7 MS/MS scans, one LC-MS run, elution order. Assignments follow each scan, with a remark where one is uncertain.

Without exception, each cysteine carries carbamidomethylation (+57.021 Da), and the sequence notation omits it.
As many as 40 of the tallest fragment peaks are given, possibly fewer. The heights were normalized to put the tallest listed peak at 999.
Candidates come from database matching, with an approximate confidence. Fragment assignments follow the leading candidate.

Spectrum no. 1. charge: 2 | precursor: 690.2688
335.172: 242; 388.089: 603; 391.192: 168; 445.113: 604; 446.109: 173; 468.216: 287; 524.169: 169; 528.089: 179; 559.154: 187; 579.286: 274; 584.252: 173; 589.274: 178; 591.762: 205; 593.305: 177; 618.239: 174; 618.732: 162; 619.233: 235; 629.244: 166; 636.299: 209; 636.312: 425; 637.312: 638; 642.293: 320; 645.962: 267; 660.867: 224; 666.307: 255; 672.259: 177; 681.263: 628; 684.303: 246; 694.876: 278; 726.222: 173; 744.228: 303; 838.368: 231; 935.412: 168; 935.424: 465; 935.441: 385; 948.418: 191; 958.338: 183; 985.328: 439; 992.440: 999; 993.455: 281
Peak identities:
579.29 → y5
636.31 → y6 +G
838.37 → y8 +SD
935.42 → y9 +P
468.22 → y9^2
992.44 → y10 +G
618.24 → y11^2 +Y[Phospho]
388.09 → b3 +SGY[Phospho]
445.11 → b4 +G
744.23 → b7 +PSD
985.33 → b10 +GPS
726.22 → b7-H2O
681.26 → precursor-H2O^2
Sequence: SGY[Phospho]GPSDGPSYGR (very high)
Theoretical neutral mass: 1378.5191 Da | Share of listed intensity explained: 47% | Taxon: Homo sapiens | Observed mass: 1378.523 Da | Order taken from the database: S1-G2, S6-D7, P9-S10, Y11-R13

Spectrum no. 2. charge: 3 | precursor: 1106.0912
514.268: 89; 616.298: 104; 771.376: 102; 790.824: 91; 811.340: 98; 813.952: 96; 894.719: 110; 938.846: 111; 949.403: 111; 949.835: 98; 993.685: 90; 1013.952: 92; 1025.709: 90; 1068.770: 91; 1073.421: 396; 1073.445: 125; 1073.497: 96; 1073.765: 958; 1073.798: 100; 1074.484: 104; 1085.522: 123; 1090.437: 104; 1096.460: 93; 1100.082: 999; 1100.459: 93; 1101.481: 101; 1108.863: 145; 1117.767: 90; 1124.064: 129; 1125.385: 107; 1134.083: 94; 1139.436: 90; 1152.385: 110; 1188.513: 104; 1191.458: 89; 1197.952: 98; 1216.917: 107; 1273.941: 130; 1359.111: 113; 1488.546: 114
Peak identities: no assignments
Sequence: no reliable match
Observed mass: 3315.252 Da

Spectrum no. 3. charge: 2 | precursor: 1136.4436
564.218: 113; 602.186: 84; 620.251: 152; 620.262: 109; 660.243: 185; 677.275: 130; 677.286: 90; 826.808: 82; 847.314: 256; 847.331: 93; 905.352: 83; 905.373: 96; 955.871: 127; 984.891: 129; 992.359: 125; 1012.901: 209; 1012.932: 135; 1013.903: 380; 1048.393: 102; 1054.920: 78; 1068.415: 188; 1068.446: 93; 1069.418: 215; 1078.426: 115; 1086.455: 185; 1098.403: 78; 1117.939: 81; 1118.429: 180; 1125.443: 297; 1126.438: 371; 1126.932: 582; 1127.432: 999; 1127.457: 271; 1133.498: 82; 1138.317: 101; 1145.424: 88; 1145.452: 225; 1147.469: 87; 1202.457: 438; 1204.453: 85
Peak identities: no assignments
Sequence: no peptide assigned
Observed mass: 2270.873 Da

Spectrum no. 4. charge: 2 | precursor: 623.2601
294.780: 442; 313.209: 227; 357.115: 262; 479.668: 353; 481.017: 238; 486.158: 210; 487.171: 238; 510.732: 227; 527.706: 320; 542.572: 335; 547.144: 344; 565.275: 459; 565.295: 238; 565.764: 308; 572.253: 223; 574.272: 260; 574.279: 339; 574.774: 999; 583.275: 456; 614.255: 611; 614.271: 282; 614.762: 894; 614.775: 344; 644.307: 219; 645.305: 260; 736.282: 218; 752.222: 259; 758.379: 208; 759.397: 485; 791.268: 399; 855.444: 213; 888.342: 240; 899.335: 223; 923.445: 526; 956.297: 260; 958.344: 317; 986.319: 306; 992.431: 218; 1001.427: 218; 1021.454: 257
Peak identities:
752.22 → b7
986.32 → b9 +FS
923.45 → y9-H3PO4
888.34 → b9-H3PO4
1001.43 → b10-H3PO4
574.27 → precursor-H3PO4^2
614.26 → precursor-H2O^2
614.76 → precursor-H2O^2 isotope
Sequence: HSS[Phospho]SGDTFSLK (low); alternatively HSSS[Phospho]GDTFSLK (very low); alternatively HS[Phospho]SSGDTFSLK (very low)
Taxon: Homo sapiens | Observed mass: 1244.506 Da

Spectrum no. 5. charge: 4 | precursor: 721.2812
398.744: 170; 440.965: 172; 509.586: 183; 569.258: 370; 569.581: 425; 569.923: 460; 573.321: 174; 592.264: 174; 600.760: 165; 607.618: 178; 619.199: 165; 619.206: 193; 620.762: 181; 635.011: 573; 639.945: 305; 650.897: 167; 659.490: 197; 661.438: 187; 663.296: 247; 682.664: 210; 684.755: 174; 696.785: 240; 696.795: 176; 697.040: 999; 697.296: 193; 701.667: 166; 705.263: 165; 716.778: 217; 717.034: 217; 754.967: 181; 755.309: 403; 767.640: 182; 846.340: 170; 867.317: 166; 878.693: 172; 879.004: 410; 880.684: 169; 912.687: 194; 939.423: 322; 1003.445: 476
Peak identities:
600.76 → y9^2
569.26 → y13^3
639.95 → y15^3 +PD
754.97 → y18^3 +DDD
867.32 → b8-H3PO4
696.79 → precursor-H3PO4^4
716.78 → precursor-H2O^4
717.03 → precursor-NH3^4
755.31 → y18^3 isotope
Sequence: FTGS[Phospho]FDDDPDPHRDPY[Phospho]GEEVDRR (very low); alternatively FT[Phospho]GSFDDDPDPHRDPY[Phospho]GEEVDRR (very low)
Observed mass: 2881.096 Da

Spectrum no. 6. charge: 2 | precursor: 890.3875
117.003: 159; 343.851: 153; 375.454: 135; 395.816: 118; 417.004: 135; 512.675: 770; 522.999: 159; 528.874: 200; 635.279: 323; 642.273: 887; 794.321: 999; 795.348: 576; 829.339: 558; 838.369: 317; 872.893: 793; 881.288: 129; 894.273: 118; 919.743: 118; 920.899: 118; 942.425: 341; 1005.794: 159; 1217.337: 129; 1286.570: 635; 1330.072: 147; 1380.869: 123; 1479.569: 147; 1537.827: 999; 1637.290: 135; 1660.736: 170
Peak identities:
829.34 → y7
942.43 → y8 +L
1286.57 → y11 +TNE
838.37 → b8
Sequence: GVYSSTNELTTDST[Phospho]PK (very low); alternatively GVYSSTNELTTDS[Phospho]TPK (very low)
Observed mass: 1778.760 Da

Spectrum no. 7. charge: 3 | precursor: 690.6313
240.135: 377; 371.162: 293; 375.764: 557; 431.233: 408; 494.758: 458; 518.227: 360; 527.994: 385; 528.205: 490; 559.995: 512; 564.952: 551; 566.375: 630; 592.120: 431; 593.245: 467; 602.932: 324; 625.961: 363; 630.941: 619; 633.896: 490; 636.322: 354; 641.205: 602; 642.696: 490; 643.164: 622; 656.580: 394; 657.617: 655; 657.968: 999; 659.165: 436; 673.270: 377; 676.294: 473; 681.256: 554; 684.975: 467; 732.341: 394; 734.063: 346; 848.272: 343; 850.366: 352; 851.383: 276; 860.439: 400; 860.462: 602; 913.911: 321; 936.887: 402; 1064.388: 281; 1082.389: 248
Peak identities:
732.34 → y6
860.44 → y7 +K
494.76 → y8^2 +Q
850.37 → y13^2
371.16 → b4
518.23 → b5 +F
848.27 → b7 +SY[Phospho]
1082.39 → b9 +AY
1064.39 → b9-H2O
657.97 → precursor-H3PO4^3
Sequence: TPGDFSY[Phospho]AYQKPEETTR (moderate); alternatively TPGDFSYAY[Phospho]QKPEETTR (very low)
Taxon: Homo sapiens | Observed mass: 2068.872 Da

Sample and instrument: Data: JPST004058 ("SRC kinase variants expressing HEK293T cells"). Source species: Homo sapiens. Sample details: strain: HEK293T; material: cell lysate; extract: TiO2 phosphopeptide enrichment. Proteolysis: trypsin.